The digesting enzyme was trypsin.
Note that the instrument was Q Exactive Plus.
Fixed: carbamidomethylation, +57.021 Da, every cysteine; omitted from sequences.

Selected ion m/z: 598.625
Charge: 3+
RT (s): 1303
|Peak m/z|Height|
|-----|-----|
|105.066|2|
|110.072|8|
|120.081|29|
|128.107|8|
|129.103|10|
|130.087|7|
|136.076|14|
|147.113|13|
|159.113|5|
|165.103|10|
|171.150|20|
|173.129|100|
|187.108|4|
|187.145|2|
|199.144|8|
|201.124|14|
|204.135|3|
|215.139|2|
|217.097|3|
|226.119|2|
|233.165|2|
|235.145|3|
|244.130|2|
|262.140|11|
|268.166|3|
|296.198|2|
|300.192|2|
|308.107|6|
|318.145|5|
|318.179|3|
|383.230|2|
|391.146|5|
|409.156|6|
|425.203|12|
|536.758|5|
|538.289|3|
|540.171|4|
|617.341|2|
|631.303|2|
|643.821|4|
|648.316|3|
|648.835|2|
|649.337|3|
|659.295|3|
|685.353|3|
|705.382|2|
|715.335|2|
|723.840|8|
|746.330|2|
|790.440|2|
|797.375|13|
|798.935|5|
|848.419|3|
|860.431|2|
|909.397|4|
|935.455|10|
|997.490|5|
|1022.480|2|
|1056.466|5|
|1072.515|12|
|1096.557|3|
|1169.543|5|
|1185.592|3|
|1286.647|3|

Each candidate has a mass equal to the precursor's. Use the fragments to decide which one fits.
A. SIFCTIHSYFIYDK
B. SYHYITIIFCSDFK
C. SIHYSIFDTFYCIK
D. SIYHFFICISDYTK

Chosen: A (SIFCTIHSYFIYDK). Series b and y, matched ions: 15 for A, 1 for B, 4 for C and 4 for D.

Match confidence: 0.99
Peak identities: 147.11 is y1; 262.14 is y2; 425.20 is y3; 538.29 is y4; 685.35 is y5; 848.42 is y6; 935.46 is y7; 1072.52 is y8; 536.76 is y8^2; 1185.59 is y9; 1286.65 is y10; 643.82 is y10^2; 723.84 is y11^2; 797.38 is y12^2; 201.12 is b2; 129.10 is y1-H2O; 130.09 is y1-NH3; 244.13 is y2-H2O; 715.34 is y11-NH3^2; 173.13 is a2; 187.15 is int TI-CO; 215.14 is int TI; 308.11 is int FC; 391.15 is int FCT-H2O; 409.16 is int FCT; 110.07 is imm H; 120.08 is imm F; 136.08 is imm Y